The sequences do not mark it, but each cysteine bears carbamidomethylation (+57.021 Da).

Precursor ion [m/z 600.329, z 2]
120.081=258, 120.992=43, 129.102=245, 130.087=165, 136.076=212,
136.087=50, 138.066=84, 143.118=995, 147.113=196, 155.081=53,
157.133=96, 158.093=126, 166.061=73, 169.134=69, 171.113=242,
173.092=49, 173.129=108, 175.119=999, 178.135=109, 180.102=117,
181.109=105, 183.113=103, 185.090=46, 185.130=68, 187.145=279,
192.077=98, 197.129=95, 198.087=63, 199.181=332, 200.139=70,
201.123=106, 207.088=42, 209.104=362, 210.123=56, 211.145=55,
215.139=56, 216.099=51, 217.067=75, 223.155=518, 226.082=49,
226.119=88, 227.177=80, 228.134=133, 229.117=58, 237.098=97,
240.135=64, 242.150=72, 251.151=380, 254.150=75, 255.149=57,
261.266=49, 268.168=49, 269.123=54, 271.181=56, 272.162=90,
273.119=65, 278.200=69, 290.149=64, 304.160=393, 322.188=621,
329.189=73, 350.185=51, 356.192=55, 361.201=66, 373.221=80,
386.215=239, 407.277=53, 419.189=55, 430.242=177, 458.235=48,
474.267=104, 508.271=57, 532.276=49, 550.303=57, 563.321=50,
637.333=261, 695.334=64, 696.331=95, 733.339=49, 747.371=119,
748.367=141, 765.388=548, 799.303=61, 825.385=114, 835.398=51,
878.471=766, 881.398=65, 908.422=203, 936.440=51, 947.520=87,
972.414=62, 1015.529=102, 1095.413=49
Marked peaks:
ion	m/z
y1 +R	175.119
y2 +D	290.149
y4 +FI	550.303
y5 +S	637.333
y6 +Q	765.388
y7 +L	878.471
y8 +H	1015.529
y8^2	508.271
b2 +IA	185.130
b3 +H	322.188
b5 +LQ	563.321
y1-NH3	158.093
y2-NH3	273.119
y6-H2O	747.371
y6-NH3	748.367
a2	157.133
immonium F	120.081
Hits: {"IAHLQSFIDR": "high"}
Mods: none
Formula: C54H86N16O15
Intensity explained: 32%
Cleavages seen: 7 of 9
Neutral mass: 1198.643 Da

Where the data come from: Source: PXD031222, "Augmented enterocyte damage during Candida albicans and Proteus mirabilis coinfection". The study's record names Candida albicans and Proteus mirabilis HI4320. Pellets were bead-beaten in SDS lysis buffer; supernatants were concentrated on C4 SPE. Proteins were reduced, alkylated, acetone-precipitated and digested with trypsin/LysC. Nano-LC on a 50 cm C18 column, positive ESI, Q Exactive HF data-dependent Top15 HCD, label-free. Conditions of this sample: strain: HI4320; medium: KBM cell culture medium; treatment: none (unconditioned medium); time: 5 h. Proteins were proteolysed with trypsin. Acquisition was done on Q Exactive HF.